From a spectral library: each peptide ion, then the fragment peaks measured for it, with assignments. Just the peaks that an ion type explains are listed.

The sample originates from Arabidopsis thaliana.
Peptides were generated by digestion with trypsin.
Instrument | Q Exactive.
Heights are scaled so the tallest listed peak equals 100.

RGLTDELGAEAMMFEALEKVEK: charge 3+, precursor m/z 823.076
201.087 16 AE internal
201.123 60 VE-CO internal
229.118 12 VE internal
258.144 20 y2-H2O
421.724 12 b8++
457.240 17 b9++
503.322 27 y4
521.766 31 b10++
543.290 41 b5
557.278 11 b11++
632.368 17 y5
672.331 54 b6
745.448 11 y6
785.425 35 b7
816.489 35 y7
842.436 90 b8
885.487 18 a9
913.480 78 b9
945.531 36 y8
1014.531 18 a10
1042.520 81 b10
1085.560 17 a11
1092.596 49 y9
1096.555 24 b20++
1113.555 100 b11
1216.601 20 a12
1223.635 23 y10
1244.602 54 b12
1375.656 12 b13
Confidence in the match: very strong

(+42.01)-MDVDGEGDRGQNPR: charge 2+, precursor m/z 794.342
146.063 5 a1
174.058 12 b1
175.119 12 y1
187.108 8 DV-CO internal
215.102 2 DV internal
255.145 13 y2-NH3
272.172 13 y2
289.085 16 b2
330.131 1 DVD internal
360.158 4 a3
369.189 4 y3-NH3
386.217 1 y3
388.153 4 b3
450.224 19 y8++
543.257 100 y10++
571.297 12 y5
650.305 36 y12++
882.413 14 y8-NH3
1068.486 11 y10-NH3
1183.510 12 y11-NH3
1316.508 7 b12
Confidence in the match: very strong